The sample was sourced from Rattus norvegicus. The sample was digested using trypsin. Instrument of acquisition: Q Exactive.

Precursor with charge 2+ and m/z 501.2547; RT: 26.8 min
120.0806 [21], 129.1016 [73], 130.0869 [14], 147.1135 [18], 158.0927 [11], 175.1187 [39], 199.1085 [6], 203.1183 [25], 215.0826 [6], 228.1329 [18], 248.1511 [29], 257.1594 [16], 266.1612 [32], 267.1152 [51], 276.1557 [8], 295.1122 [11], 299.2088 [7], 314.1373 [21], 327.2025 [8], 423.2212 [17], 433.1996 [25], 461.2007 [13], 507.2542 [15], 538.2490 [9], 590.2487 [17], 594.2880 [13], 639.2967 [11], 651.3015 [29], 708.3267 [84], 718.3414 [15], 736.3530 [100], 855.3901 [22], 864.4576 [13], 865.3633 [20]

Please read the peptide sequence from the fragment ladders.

The precursor has m/z 501.2547 and charge 2+, which gives a neutral mass of 1000.495 Da.

We read the y series from the C-terminus, starting from water plus a proton (19.018):
y1 147.1135: +128.0957 = K
y2 276.1557: +129.0422 = E
y3 423.2212: +147.0655 = F
y4 538.2490: +115.0278 = D
y5 639.2967: +101.0477 = T
y6 736.3530: +97.0563 = P
y7 864.4576: +128.1046 = K
MH+ exceeds the last y ion by 137.04, corresponding to H

b series, reading in from the N-terminus, initial value a proton (1.007):
b2 266.1612: +265.1539 = a gap that may be H + K (this step gives no order)
b(n) 855.3901: +589.2289 = an unread stretch
Step from the final b ion to the whole peptide (MH+ - H2O): 128.10 = K

The peptide HKPTDFEK is the match, with a theoretical mass of 1000.498 Da.

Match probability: 0.99
Fragment annotation:
| m/z | ion |
|---|---|
| 147.1135 | y1 +K |
| 276.1557 | y2 +E |
| 423.2212 | y3 +F |
| 538.2490 | y4 +D |
| 639.2967 | y5 +T |
| 736.3530 | y6 +P |
| 864.4576 | y7 +K |
| 266.1612 | b2 +HK |
| 855.3901 | b7 |
| 129.1016 | y1-H2O |
| 130.0869 | y1-NH3 |
| 718.3414 | y6-H2O |
| 248.1511 | b2-H2O |
| 314.1373 | internal-PTD |
| 327.2025 | internal-KPT |
| 461.2007 | internal-PTDF |
| 590.2487 | internal-PTDFE |
| 120.0806 | immonium F |